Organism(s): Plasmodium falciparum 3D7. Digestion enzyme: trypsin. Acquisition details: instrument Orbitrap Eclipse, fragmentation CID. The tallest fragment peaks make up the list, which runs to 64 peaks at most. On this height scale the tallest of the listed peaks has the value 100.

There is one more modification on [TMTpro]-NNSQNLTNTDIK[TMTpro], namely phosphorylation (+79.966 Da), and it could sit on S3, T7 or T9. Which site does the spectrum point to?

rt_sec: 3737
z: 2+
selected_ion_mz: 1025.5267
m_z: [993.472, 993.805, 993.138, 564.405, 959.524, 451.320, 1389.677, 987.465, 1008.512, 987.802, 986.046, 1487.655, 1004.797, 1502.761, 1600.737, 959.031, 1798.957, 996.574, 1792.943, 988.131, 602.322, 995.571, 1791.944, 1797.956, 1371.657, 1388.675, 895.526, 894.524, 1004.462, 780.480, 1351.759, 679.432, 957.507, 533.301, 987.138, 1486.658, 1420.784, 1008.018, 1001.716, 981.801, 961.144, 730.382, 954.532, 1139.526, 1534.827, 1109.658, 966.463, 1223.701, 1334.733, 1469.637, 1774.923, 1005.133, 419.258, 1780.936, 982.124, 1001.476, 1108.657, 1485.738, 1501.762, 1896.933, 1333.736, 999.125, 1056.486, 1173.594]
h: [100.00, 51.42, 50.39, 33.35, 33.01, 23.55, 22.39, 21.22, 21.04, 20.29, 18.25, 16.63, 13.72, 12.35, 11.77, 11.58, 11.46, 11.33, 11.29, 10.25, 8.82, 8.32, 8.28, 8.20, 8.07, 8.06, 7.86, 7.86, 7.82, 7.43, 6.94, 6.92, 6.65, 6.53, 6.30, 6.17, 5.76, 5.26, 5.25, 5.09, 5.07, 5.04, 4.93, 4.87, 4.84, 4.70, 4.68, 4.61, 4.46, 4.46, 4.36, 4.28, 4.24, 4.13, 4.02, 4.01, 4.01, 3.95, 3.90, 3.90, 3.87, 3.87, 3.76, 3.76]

Modification site S3, peptide [TMTpro]-NNS[Phospho]QNLTNTDIK[TMTpro]. S3 accounts for y6+ at 995.571 and y7+ at 1108.657, which T7 cannot do. y4+ at 780.480, y5+ at 894.524 and y6+ at 995.571: consistent with S3, not with T9.

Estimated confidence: confident, 99%
Fragment assignments:
564.405	y2+
451.320	y1+
602.322	b3-H3PO4+
995.571	y6+
1388.675	b10-H3PO4+
895.526	y5+ isotope
894.524	y5+
780.480	y4+
679.432	y3+
957.507	b6-H3PO4+
533.301	b2+
1486.658	b10+
730.382	b4-H3PO4+
1109.658	y7+ isotope
1334.733	y9-NH3+ isotope
1469.637	b10-NH3+
419.258	b1+
1108.657	y7+
1501.762	b11-H3PO4+
1333.736	y9-NH3+